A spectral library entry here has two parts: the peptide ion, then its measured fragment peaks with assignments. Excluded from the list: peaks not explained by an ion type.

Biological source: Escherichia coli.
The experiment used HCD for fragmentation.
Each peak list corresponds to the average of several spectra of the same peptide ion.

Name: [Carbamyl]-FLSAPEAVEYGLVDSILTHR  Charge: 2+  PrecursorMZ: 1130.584
m=120.081 i=135 "F immonium"
m=163.086 i=245 "a1"
m=175.119 i=149 "y1"
m=191.081 i=558 "b1"
m=199.107 i=34 "internal PE-CO"
m=201.087 i=13 "internal EA"
m=227.102 i=181 "internal PE"
m=276.169 i=26 "a2"
m=298.139 i=439 "internal APE"
m=300.155 i=14 "internal EAV"
m=304.165 i=460 "b2"
m=312.177 i=108 "y2"
m=363.204 i=12 "a3"
m=369.175 i=25 "internal APEA"
m=369.213 i=118 "internal LSAP"
m=373.186 i=999 "b3-H2O"
m=385.171 i=30 "internal SAPE"
m=391.197 i=169 "b3"
m=397.207 i=225 "internal PEAV"
m=413.225 i=169 "y3"
m=444.224 i=529 "b4-H2O"
m=462.234 i=96 "b4"
m=526.248 i=185 "internal PEAVE"
m=526.312 i=110 "y4"
m=639.394 i=42 "y5"
m=688.327 i=11 "b6"
m=689.314 i=83 "internal PEAVEY"
m=726.426 i=352 "y6"
m=751.402 i=14 "y13^2+"
m=759.365 i=29 "b7"
m=760.359 i=13 "b7 M+1"
m=786.919 i=47 "y14^2+"
m=841.450 i=218 "y7"
m=842.938 i=11 "y15-NH3^2+"
m=858.428 i=13 "b8"
m=890.964 i=33 "y16-H2O^2+"
m=891.463 i=54 "y16-NH3^2+"
m=899.969 i=415 "y16^2+"
m=935.487 i=79 "y17^2+"
m=940.519 i=196 "y8"
m=979.000 i=34 "y18^2+"
m=1053.609 i=90 "y9"
m=1110.626 i=475 "y10"
m=1273.689 i=350 "y11"
m=1384.717 i=56 "y12-H2O"
m=1402.733 i=446 "y12"
m=1501.795 i=198 "y13"
m=1572.837 i=105 "y14"
m=1701.866 i=24 "y15"
m=1702.843 i=12 "y15 M+1"
m=1798.933 i=286 "y16"
Certainty: very high, 99%

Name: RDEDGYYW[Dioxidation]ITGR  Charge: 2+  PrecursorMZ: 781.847
m=102.055 i=192 "E immonium"
m=112.087 i=300 "R-NH3 immonium"
m=136.076 i=710 "Y immonium"
m=157.108 i=147 "y1-H2O"
m=158.093 i=363 "y1-NH3"
m=175.119 i=999 "y1"
m=215.113 i=112 "y2-NH3"
m=232.141 i=138 "y2"
m=255.107 i=96 "b2-NH3"
m=272.137 i=272 "b2"
m=316.163 i=156 "y3-NH3"
m=333.188 i=98 "y3"
m=384.151 i=117 "b3-NH3"
m=401.176 i=162 "b3"
m=446.273 i=228 "y4"
m=499.183 i=311 "b4-NH3"
m=516.204 i=636 "b4"
m=517.198 i=94 "b4 M+1"
m=647.315 i=477 "y5-NH3"
m=736.288 i=247 "b6"
m=773.336 i=589 "prec-NH3^2+"
m=827.411 i=138 "y6"
m=871.369 i=180 "a7"
m=899.366 i=240 "b7"
m=1047.483 i=381 "y8"
m=1048.502 i=234 "y8 M+1"
m=1117.428 i=179 "b8"
m=1162.515 i=156 "y9"
m=1291.568 i=126 "y10"
m=1406.590 i=145 "y11"
m=1407.607 i=162 "y11 M+1"
Certainty: very high, 99%

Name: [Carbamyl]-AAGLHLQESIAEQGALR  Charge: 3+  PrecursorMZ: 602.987
m=101.071 i=159 "Q immonium"
m=102.055 i=161 "E immonium"
m=110.072 i=409 "H immonium"
m=115.050 i=264 "b1"
m=129.066 i=62 "internal AG"
m=157.133 i=177 "internal IA-CO"
m=158.092 i=72 "a2"
m=173.092 i=185 "internal AE-CO"
m=173.128 i=154 "internal SI-CO"
m=175.119 i=513 "y1"
m=185.128 i=152 "internal IA"
m=186.087 i=152 "b2"
m=201.087 i=225 "internal AE"
m=201.124 i=123 "internal SI"
m=240.098 i=66 "internal QE-H2O"
m=242.150 i=77 "internal LQ"
m=243.109 i=85 "b3"
m=251.149 i=99 "internal LH"
m=258.108 i=121 "internal QE"
m=288.202 i=157 "y2"
m=329.146 i=103 "internal AEQ"
m=359.241 i=71 "y3"
m=379.208 i=165 "internal HLQ"
m=416.261 i=541 "y4"
m=432.225 i=61 "b8^2+"
m=466.732 i=104 "b9-H2O^2+"
m=492.291 i=61 "internal LHLQ"
m=493.251 i=148 "b5"
m=527.294 i=140 "y5-NH3"
m=544.320 i=570 "y5"
m=606.335 i=134 "b6"
m=673.363 i=610 "y6"
m=726.385 i=83 "y13^2+"
m=734.396 i=177 "b7"
m=744.400 i=999 "y7"
m=760.381 i=166 "b15^2+"
m=857.483 i=149 "y8"
m=863.436 i=264 "b8"
m=932.458 i=550 "b9-H2O"
m=944.524 i=85 "y9"
m=950.467 i=376 "b9"
m=1045.540 i=93 "b10-H2O"
m=1134.586 i=68 "b11"
Certainty: very high, 99%

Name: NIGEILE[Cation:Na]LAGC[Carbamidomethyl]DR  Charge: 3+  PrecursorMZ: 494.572
m=102.055 i=147 "E immonium"
m=112.087 i=129 "R-NH3 immonium"
m=129.065 i=46 "internal AG"
m=133.043 i=47 "C(cam) immonium"
m=143.118 i=212 "internal IG-CO"
m=158.092 i=115 "y1-NH3"
m=159.076 i=47 "internal GE-CO"
m=171.113 i=196 "internal IG"
m=175.119 i=928 "y1"
m=187.071 i=81 "internal GE"
m=199.180 i=41 "internal IL-CO"
m=200.139 i=999 "a2"
m=218.057 i=59 "internal GC[Carbamidomethyl]"
m=227.175 i=40 "internal IL"
m=228.134 i=92 "b2"
m=273.119 i=202 "y2-NH3"
m=289.096 i=55 "internal AGC[Carbamidomethyl]"
m=290.146 i=131 "y2"
m=396.192 i=161 "b4-H2O"
m=450.179 i=101 "y3"
m=478.213 i=179 "y8^2+"
m=490.172 i=73 "y4-NH3"
m=507.197 i=557 "y4"
m=534.759 i=197 "y9^2+"
m=561.205 i=46 "y5-NH3"
m=578.235 i=618 "y5"
m=590.271 i=79 "y10-H2O^2+"
m=599.281 i=88 "y10^2+"
m=627.790 i=883 "y11^2+"
m=684.339 i=44 "y12^2+"
m=691.319 i=253 "y6"
m=763.394 i=80 "a7"
m=791.387 i=160 "b7"
m=938.396 i=41 "y8-NH3"
Certainty: very high, 99%